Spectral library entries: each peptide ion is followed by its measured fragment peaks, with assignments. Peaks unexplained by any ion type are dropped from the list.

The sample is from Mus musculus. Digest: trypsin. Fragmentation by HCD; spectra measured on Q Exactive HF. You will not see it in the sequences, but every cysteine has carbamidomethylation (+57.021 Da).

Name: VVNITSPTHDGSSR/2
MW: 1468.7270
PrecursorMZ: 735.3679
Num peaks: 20
171.149 44 a(2)
175.119 7 y(1)
199.143 40 b(2)
200.138 35 internal NI-CO
214.119 7 internal VN
228.134 9 internal NI
311.171 7 internal NIT-H2O
313.186 59 b(3)
329.182 9 internal NIT
371.170 100 y(7)-H2O(2+)
389.181 60 y(4)-NH3
406.202 36 y(4)
472.217 6 y(9)(2+)
521.231 9 y(5)
522.735 5 y(10)(2+)
856.391 61 y(8)
943.414 36 y(9)
1044.470 65 y(10)
1157.551 10 y(11)
1271.586 18 y(12)
Probability correct: 99%

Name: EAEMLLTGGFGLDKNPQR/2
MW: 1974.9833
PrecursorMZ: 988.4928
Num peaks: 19
175.118 30 y(1)
201.086 12 b(2)
261.089 23 internal EM
312.117 22 b(3)-H2O
330.129 66 b(3)
400.228 30 y(3)
443.156 10 b(4)-H2O
461.169 27 b(4)
514.272 19 y(4)
574.249 23 b(5)
642.368 48 y(5)
757.384 9 y(6)
927.489 22 y(8)
979.499 9 precursor-H2O(2+)
1074.568 9 y(9)
1131.583 21 y(10)
1188.610 69 y(11)
1289.663 100 y(12)
1402.741 52 y(13)
Probability correct: 99%

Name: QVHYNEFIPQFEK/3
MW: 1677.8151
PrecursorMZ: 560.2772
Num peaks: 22
120.081 100 imm F
129.102 24 y(1)-H2O
130.086 13 y(1)-NH3
136.075 12 imm Y
147.112 25 y(1)
198.123 10 internal PQ-CO
226.118 53 internal PQ
324.670 14 y(5)(2+)
347.181 9 b(3)-H2O
348.162 12 b(3)-NH3
365.193 16 b(3)
373.186 22 internal PQF
405.176 14 internal QFE
423.222 37 y(3)
502.229 14 internal PQFE
544.214 10 internal HYNE
625.270 13 b(5)-NH3
648.333 75 y(5)
753.333 10 b(6)-H2O
754.315 22 b(6)-NH3
771.340 27 b(6)
918.408 17 b(7)
Probability correct: 99%

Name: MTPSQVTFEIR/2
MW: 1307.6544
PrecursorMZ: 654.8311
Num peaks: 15
120.081 31 imm F
175.119 48 y(1)
205.100 40 a(2)
233.095 18 b(2)
288.201 49 y(2)
295.140 40 internal PSQ-H2O
313.149 41 internal PSQ
564.314 20 y(4)
665.358 87 y(5)
764.429 52 y(6)
875.451 9 y(7)-NH3
892.483 44 y(7)
962.490 10 y(8)-NH3
979.515 89 y(8)
1076.569 100 y(9)
Probability correct: 99%

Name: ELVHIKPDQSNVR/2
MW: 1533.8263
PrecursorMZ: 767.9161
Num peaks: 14
158.092 10 y(1)-NH3
175.118 59 y(1)
223.154 34 internal HI-CO
243.134 16 b(2)
251.150 46 internal HI
451.264 16 a(4)
461.248 27 b(4)-H2O
479.261 57 b(4)
592.344 14 b(5)
603.318 50 y(5)
815.397 100 y(7)
943.491 96 y(8)
1056.574 53 y(9)
1193.628 10 y(10)
Probability correct: 99%